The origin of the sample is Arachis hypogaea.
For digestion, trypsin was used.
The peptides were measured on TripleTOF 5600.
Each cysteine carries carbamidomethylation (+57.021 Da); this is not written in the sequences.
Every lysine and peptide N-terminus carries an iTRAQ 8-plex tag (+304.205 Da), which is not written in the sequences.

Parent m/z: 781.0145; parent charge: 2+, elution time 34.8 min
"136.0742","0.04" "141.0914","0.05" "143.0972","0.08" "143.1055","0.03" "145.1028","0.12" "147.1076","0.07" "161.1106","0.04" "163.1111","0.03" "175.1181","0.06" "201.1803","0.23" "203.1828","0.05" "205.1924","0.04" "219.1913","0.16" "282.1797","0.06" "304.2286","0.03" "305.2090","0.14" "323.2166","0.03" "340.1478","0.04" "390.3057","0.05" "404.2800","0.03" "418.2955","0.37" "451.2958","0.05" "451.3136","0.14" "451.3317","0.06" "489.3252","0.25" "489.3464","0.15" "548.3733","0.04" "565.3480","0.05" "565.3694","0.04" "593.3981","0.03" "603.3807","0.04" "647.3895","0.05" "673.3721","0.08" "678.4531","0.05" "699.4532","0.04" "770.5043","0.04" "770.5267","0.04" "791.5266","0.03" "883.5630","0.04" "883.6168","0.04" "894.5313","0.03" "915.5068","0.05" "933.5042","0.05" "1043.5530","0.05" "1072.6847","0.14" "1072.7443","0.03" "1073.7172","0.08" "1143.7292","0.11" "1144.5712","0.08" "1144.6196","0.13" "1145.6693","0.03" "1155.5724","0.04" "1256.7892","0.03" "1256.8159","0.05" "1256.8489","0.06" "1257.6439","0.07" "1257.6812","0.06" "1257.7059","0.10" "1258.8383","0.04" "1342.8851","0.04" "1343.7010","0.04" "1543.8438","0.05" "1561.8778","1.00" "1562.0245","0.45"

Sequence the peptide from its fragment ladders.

The precursor ion (m/z 781.0145, charge 2+) has a neutral mass of 1560.014 Da.

With water plus a proton (19.018) as the starting point, the y ladder from the C-terminus reads:
y1 451.3136: +432.2958 = K(+304.21)
y2 565.3694: +114.0558 = N
y3 678.4531: +113.0837 = L/I
y4 791.5266: +113.0735 = L/I
y 1072.6847: +281.1581 = unidentified residues
y 1143.7292: +71.0445 = A
Gap between the last y ion and the whole peptide (MH+): 417.29 = L/I with the terminal +304.21

b ions, from the N-terminus, starting at a proton (1.007):
b1 418.2955: +417.2882 = L/I with the terminal +304.21
b2 489.3252: +71.0297 = A
b 770.5043: +281.1791 = unidentified residues

From these steps alone: LA(281.1791 Da)LLNK. L = Leu or Ile.

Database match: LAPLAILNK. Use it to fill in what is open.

PLA accounts for the 281.1791 gap (calc. 281.174).
Its calculated mass is 1560.022 Da, and the precursor gives 1560.014.

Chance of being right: 99%
Interpreted peaks: 282.1797 int APL; 305.2090 whole tag; 390.3057 a1+; 418.2955 b1+; 451.3136 y1+; 489.3252 b2+; 565.3694 y2+; 678.4531 y3+; 770.5043 b5+; 791.5266 y4+; 1072.6847 y7+; 1143.7292 y8+